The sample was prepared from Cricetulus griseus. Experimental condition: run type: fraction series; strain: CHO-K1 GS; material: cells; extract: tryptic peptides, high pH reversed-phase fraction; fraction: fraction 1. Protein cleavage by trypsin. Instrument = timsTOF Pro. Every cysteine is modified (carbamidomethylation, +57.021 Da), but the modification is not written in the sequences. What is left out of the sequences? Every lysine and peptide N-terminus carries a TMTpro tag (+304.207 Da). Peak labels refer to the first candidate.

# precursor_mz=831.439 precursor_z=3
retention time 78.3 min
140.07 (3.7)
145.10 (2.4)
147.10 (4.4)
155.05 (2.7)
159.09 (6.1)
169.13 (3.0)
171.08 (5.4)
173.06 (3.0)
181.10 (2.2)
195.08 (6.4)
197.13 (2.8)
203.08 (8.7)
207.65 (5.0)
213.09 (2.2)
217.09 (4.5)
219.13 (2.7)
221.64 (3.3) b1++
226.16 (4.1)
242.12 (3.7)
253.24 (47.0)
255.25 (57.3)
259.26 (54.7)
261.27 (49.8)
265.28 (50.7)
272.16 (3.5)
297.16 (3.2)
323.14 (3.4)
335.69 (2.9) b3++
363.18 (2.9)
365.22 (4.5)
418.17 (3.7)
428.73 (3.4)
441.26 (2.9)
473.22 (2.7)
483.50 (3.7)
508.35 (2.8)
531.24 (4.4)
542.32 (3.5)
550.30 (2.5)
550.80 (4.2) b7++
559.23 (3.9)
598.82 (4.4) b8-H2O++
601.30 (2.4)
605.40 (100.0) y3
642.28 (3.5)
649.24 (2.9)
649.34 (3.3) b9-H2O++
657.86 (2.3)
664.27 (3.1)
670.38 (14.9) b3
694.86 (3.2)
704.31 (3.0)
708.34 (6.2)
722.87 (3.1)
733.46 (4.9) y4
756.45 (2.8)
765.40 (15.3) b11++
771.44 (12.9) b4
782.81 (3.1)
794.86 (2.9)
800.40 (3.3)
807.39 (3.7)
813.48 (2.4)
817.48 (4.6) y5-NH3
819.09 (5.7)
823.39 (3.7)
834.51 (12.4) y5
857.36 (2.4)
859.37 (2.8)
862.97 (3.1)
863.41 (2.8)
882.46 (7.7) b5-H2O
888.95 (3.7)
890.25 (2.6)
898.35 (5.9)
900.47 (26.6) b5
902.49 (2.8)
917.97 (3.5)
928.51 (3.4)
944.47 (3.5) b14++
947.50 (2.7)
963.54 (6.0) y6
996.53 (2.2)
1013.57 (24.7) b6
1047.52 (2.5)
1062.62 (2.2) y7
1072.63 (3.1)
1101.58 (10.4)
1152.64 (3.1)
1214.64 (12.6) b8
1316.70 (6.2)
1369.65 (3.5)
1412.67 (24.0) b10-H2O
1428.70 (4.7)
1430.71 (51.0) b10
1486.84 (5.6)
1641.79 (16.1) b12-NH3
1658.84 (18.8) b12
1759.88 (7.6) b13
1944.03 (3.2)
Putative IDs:
* HEVTEISNTDVETQPGK (0.99)
Mods: only the fixed ones | Calculated monoisotopic mass: 2491.3051 Da | Intensity explained: 42% | Backbone bonds with an ion: 12 of 16 | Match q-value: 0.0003 | Order not shown by the fragments: E2-V3, T9-D10, P15-K17